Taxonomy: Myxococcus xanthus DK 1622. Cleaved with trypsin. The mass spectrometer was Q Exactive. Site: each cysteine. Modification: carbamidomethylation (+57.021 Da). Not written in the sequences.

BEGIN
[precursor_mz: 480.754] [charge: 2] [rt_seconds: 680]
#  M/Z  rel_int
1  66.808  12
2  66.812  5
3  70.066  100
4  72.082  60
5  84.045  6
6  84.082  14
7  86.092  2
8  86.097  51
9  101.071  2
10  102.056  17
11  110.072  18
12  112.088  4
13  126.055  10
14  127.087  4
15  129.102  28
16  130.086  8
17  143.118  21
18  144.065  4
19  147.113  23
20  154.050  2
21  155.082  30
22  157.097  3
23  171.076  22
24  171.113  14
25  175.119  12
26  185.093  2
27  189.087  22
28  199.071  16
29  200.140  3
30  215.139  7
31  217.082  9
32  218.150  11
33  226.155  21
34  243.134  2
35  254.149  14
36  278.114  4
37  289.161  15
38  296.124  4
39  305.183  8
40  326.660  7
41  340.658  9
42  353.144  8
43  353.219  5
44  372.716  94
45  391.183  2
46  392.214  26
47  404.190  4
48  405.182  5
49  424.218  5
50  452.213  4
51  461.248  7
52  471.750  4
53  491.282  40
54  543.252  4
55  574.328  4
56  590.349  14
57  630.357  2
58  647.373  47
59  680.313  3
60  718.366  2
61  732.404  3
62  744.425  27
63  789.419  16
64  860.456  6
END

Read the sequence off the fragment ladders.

Taking the precursor at m/z 480.754 with its charge of 2+, we get a neutral mass of 959.493 Da.

With water plus a proton (19.018) as the starting point, the y ladder from the C-terminus reads:
y1 147.113: +128.095 = K
y2 218.150: +71.037 = A
y3 305.183: +87.033 = S
y4 392.214: +87.031 = S
y5 491.282: +99.068 = V
y6 590.349: +99.067 = V
y7 647.373: +57.024 = G
y8 744.425: +97.052 = P
Remainder from the last y ion to MH+: 216.08 = a gap, perhaps D + T, or E + S

Together the steps give [gap 216.08]PGVVSSAK, with each open stretch written as its mass.

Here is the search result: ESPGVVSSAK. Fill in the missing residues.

- ES: calculated 216.075, observed 216.08
Total: 959.492 Da calculated, 959.493 Da from the precursor.

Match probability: 0.99
Identified fragments:
ion	m/z
immonium P	70.07
y_8^2+	372.72
immonium V	72.08
y_7	647.37
y_5	491.28
internal PG	155.08
y_1-H2O	129.10
y_8	744.43
y_4	392.21
y_1	147.11
a_2	189.09
a_1	102.06
b_2-H2O	199.07
immonium K-NH3	84.08
internal PGV	254.15
y_6	590.35
y_2	218.15
b_2	217.08
y_3	305.18
b_4-H2O	353.14
y_1-NH3	130.09
immonium E-H2O	84.05
internal PGVV	353.22
internal PG-CO	127.09
b_3-H2O	296.12
b_5-H2O	452.21
parent-H2O^2+	471.75
y_2-H2O	200.14
internal GV	157.10
internal SP	185.09